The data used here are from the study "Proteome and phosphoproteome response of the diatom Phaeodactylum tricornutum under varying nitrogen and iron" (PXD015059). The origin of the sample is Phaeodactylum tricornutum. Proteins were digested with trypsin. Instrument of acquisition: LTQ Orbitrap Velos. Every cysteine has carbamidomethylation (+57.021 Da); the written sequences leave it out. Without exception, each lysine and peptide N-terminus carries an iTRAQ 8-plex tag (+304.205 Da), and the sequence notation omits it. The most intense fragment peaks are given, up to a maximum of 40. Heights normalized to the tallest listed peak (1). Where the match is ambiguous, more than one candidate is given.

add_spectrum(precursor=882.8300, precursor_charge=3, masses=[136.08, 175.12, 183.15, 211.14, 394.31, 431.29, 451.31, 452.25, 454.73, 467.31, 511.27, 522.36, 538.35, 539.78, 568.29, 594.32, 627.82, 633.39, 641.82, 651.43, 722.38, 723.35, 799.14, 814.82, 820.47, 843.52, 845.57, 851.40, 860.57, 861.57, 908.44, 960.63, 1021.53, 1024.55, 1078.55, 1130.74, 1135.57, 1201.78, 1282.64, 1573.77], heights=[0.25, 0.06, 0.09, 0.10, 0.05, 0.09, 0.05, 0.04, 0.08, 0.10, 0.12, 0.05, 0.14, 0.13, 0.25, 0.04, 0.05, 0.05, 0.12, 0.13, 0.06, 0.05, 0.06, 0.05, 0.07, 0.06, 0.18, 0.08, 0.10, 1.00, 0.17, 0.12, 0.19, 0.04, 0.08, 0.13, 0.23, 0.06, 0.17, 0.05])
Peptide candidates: unidentified
Neutral mass: 2645.468 Da